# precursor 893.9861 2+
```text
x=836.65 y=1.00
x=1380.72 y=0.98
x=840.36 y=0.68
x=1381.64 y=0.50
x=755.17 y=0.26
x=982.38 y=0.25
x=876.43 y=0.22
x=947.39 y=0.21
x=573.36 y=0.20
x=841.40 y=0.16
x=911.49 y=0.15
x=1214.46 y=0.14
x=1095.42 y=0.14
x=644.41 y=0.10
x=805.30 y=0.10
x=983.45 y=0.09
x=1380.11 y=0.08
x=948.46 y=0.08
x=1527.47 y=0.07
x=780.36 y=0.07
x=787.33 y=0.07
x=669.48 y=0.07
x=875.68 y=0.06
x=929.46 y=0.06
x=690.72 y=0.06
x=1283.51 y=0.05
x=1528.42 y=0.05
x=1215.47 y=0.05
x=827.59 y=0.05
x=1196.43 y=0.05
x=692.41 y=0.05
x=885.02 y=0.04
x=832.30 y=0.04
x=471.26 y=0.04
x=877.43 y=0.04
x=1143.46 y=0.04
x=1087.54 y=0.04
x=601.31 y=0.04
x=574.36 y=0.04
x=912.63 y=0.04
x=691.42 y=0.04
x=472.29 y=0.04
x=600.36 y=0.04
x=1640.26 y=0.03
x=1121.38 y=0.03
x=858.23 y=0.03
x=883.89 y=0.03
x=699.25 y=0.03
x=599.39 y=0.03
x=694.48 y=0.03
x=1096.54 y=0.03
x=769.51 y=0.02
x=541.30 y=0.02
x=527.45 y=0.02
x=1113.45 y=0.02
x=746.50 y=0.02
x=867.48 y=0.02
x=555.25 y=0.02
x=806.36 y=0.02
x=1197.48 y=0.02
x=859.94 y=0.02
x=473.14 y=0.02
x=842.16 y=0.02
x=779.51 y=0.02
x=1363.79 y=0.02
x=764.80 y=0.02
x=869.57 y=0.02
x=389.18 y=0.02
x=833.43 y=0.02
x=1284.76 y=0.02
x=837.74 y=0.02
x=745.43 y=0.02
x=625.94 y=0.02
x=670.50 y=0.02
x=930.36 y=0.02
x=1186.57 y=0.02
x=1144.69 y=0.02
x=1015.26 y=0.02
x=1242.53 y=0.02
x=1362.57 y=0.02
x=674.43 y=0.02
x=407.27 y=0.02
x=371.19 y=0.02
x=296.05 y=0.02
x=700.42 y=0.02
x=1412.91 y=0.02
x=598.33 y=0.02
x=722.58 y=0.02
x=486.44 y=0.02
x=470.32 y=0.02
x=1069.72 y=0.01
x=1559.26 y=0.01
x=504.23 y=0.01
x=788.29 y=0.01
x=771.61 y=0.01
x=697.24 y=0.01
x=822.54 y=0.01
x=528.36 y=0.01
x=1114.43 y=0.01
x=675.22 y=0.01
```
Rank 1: DYKPSTLAAPVAPSELK
Estimated probability: 0.99
PTMs: none; Formula: C81H131N19O26; Monoisotopic mass: 1785.9513 Da; Precursor mass error: +3.6 ppm; Bonds covered: 10 of 16; Order taken from the database: P4-T6, P10-V11, P13-E15, L16-K17
Ions assigned: y5-H2O at 555.25, y5 at 573.36, y5 isotope at 574.36, y6 at 644.41, b6 at 692.41, y15(2+) at 755.17, b7-H2O at 787.33, b7 at 805.30, b7 isotope at 806.36, y16(2+) at 836.65, y8 at 840.36, y8 isotope at 841.40, b8-H2O at 858.23, b8 at 876.43, b8 isotope at 877.43, prec-H2O(2+) at 885.02, y9 at 911.49, y9 isotope at 912.63, b9-H2O at 929.46, b9 at 947.39, b9 isotope at 948.46, y10 at 982.38, y10 isotope at 983.45, y11 at 1095.42, y11 isotope at 1096.54, b11 at 1143.46, b12 at 1214.46, b12 isotope at 1215.47, y14-NH3 at 1363.79, y14 at 1380.72, y14 isotope at 1381.64, b15 at 1527.47, b15 isotope at 1528.42

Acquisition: Organism of origin: Oryza sativa. Sample conditions: material: undifferentiated cultured cells; extract: tryptic digest; fraction: IEF fraction 4. Digest: trypsin. Measurements were performed with LTQ Orbitrap as the instrument. MS2 resolution: low (0.5 m/z tolerance).